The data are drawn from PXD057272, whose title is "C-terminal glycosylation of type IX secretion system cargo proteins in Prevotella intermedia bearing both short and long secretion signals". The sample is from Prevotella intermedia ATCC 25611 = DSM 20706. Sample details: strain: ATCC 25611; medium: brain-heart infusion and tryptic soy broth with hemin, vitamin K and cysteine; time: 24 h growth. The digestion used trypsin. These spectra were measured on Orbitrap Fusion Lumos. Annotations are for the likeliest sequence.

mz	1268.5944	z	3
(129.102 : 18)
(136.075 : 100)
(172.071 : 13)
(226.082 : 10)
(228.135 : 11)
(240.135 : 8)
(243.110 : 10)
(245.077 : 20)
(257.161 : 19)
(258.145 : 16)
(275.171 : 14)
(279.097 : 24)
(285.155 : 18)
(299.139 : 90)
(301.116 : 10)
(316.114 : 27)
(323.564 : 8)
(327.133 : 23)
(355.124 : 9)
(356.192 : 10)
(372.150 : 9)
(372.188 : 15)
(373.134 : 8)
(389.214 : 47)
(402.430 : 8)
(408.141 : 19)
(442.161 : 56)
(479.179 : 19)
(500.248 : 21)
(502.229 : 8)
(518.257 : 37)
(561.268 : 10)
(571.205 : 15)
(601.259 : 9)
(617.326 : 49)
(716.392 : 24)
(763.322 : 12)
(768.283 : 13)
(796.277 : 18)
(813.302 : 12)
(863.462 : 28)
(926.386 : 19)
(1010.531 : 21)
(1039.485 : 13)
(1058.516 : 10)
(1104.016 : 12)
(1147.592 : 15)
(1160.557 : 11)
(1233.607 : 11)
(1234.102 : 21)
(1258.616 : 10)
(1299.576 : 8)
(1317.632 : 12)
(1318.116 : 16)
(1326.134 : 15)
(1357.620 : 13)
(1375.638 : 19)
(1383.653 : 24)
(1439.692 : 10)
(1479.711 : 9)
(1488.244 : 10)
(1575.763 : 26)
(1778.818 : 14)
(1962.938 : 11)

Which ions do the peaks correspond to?
m/z 129.102: y1-H2O
m/z 136.075: Imm-Y
m/z 172.071: GN internal
m/z 228.135: NL internal
m/z 243.110: NQ internal
m/z 245.077: DE internal
m/z 257.161: y2-H2O
m/z 258.145: y2-NH3
m/z 275.171: y2
m/z 279.097: YD internal
m/z 285.155: GNL internal
m/z 299.139: a2
m/z 301.116: ENG internal
m/z 316.114: DEA internal
m/z 327.133: b2
m/z 356.192: AGNL internal
m/z 372.150: ENQ internal
m/z 372.188: y3-NH3
m/z 373.134: DEAG internal
m/z 389.214: y3
m/z 408.141: YDE internal
m/z 442.161: b3
m/z 479.179: YDEA internal
m/z 500.248: y4-H2O
m/z 518.257: y4
m/z 571.205: b4
m/z 617.326: y5
m/z 716.392: y6
m/z 796.277: b7-NH3
m/z 813.302: b7
m/z 863.462: y7
m/z 926.386: b8
m/z 1010.531: y8
m/z 1039.485: b9
m/z 1147.592: y9
m/z 1233.607: y20²⁺
m/z 1234.102: y20²⁺ iso1
m/z 1258.616: y10-NH3
m/z 1317.632: y22-NH3²⁺
m/z 1326.134: y22²⁺
m/z 1439.692: y24²⁺
m/z 1575.763: y12
m/z 1962.938: y16

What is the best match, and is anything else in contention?
YYDEAGNLINGQFIENGKSDHYQHFFVVENQK
Confidence in the match: firm
Runners-up: none close

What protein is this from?
Uncharacterized protein (CTI16_00195, A0AAJ3RGZ3), residues 122 to 153 (other genes whose proteins hold it: 3).

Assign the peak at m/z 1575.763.
m/z 1575.763 is y12: the last 12 residues (HYQHFFVVENQK), charge 1+.

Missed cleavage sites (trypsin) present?
Uncut after K18; total 1.

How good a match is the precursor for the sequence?
The calculated m/z comes out at 1268.5957, for an error of -1.0 ppm.